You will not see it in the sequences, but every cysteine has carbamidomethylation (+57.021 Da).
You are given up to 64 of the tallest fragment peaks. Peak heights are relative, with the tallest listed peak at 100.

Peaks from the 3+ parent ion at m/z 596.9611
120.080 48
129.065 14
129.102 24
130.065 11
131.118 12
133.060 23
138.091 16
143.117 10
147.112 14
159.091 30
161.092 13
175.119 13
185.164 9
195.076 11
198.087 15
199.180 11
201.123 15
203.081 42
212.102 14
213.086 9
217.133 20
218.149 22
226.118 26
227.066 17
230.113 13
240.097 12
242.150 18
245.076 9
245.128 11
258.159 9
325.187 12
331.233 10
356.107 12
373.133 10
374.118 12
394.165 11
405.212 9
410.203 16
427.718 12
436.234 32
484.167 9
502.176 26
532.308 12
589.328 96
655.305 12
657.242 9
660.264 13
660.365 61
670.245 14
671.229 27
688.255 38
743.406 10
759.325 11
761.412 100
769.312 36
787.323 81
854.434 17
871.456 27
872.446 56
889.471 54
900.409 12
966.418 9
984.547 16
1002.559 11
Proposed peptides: {"QDEEWVIQTAGSNLAK": "99%"}
PTMs: none
Molecular formula: C77H121N21O28
Precursor error: -4.2 ppm
Intensity explained: 69%
Bond coverage: 12 of 15
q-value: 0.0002
Protein match: Multifunctional fusion protein (rpoA, A0A060HJ87)
Position in protein: 1168-1183
Organism: Nitrososphaera viennensis
Measured neutral mass: 1787.861 Da
Stretches of unproven order: Q1-E3, S12-N13
Fragment matches: 129.065 [internal AG]; 129.102 [y1-H2O]; 147.112 [y1]; 159.091 [imm(W)]; 201.123 [y2-NH3]; 212.102 [internal QT-H2O]; 218.149 [y2]; 227.066 [b2-NH3]; 230.113 [internal QT]; 242.150 [internal IQ]; 245.076 [internal DE]; 331.233 [y3]; 356.107 [b3-NH3]; 373.133 [b3]; 374.118 [internal DEE]; 436.234 [y9-H2O++]; 484.167 [b4-H2O]; 502.176 [b4]; 532.308 [y5]; 589.328 [y6]; 660.264 [a5]; 660.365 [y7]; 670.245 [b5-H2O]; 671.229 [b5-NH3]; 688.255 [b5]; 743.406 [y8-H2O]; 759.325 [a6]; 761.412 [y8]; 769.312 [b6-H2O]; 787.323 [b6]; 871.456 [y9-H2O]; 872.446 [y9-NH3]; 889.471 [y9]; 900.409 [b7]; 984.547 [y10-H2O]; 1002.559 [y10]

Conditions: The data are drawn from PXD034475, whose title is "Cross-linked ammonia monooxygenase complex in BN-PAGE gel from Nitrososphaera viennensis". The sample analysed here came from Nitrososphaera viennensis EN76. Sample conditions: strain: EN76; material: membrane protein complex (ammonia monooxygenase band); treatment: DSSO cross-linking; medium: freshwater medium with ammonium chloride and pyruvate, continuous culture; extract: DDM membrane extract, BN-PAGE band 7. Proteolysis: trypsin. Acquisition: HCD on Q Exactive HF.